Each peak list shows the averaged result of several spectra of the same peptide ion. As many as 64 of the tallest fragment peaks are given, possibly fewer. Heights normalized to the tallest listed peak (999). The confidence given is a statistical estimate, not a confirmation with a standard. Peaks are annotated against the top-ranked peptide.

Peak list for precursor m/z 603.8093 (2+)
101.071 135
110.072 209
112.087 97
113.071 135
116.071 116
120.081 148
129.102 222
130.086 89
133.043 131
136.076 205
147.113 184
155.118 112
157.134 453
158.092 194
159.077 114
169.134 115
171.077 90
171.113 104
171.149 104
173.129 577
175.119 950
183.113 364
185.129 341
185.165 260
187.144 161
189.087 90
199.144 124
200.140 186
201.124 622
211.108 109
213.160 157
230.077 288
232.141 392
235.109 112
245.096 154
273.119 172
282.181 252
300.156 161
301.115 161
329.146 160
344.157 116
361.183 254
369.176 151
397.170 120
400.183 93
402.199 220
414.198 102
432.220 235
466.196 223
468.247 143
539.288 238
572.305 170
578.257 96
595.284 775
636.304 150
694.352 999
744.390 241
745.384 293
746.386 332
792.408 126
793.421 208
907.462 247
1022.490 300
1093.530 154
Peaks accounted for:
ion	m/z
y_1	175.119
y_3	361.183
y_4	432.220
y_5	595.284
y_6	694.352
y_7	793.421
y_8	907.462
y_9	1022.490
y_10	1093.530
b_2	185.129
b_3	300.156
b_4	414.198
y_1-NH3	158.092
y_2-NH3	273.119
y_3-NH3	344.157
y_5-NH3	578.257
b_4-NH3	397.170
a_2	157.134
int VV-CO	171.149
int VV	199.144
int DN	230.077
int YA	235.109
int ADN	301.115
int DNV	329.146
int ADNV	400.183
R-NH3 immonium	112.087
Y immonium	136.076
Peptide: LADNVVYAADR [99%]
Modified residues: none
Theoretical neutral mass: 1205.6041 Da
Matched intensity: 49%
Protein: Outer membrane protein assembly factor BamB (bamB, P77774)
Species: Escherichia coli
Residues the ladder does not order: A9-D10

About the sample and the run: The sample is from Escherichia coli. MS/MS fragmentation: HCD.